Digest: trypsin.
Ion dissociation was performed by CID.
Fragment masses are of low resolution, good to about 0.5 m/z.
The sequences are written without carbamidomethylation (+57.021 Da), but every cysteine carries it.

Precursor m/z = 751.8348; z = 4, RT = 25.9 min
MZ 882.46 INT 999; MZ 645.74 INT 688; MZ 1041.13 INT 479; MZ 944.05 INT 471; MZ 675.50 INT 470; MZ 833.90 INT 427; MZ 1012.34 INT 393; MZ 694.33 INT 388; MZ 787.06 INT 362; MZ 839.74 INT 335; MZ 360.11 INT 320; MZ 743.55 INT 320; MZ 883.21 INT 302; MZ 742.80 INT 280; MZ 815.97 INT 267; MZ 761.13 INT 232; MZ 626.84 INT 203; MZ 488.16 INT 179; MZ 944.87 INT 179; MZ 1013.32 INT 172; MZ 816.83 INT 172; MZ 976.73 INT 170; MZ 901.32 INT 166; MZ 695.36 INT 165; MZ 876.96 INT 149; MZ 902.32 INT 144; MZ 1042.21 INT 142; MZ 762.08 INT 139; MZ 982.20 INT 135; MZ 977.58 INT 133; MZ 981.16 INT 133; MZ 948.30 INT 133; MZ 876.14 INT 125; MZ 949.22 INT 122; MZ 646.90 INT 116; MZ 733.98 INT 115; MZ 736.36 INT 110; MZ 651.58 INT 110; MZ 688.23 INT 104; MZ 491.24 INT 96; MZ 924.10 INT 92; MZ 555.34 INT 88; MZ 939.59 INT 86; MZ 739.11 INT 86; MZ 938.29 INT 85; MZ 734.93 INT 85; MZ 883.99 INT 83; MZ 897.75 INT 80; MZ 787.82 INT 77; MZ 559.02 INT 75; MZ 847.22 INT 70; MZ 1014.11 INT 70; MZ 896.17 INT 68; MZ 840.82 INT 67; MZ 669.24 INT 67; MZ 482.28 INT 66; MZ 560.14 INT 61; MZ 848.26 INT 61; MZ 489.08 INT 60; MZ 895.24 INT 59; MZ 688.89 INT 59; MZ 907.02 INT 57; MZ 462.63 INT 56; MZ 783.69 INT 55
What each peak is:
- 882.46: b24(3+)
- 1041.13: b19(2+)
- 944.05: b26(3+)
- 675.50: b18(3+)
- 1012.34: b18(2+)
- 694.33: b19(3+)
- 787.06: b21(3+)
- 839.74: b23(3+)
- 360.11: y3
- 761.13: y7
- 488.16: y4
- 976.73: b17(2+)
- 762.08: y7 13C
- 948.30: b16(2+)
- 491.24: y9(2+)
- 555.34: y11(2+)
- 897.75: b15(2+)
- 847.22: b14(2+)
- 489.08: y4 13C
- 462.63: y8(2+)
Suggested sequence: KSQEEQERPSSDYETTGAGYDSAQGQR (prob. 0.99)
Precursor mass error: +0.8 ppm
Intensity explained: 47%
Bond coverage: 11 of 26
Precursor neutral mass: 3003.310 Da
Residues the ladder does not order: K1-E14, S22-A23, G25-Q26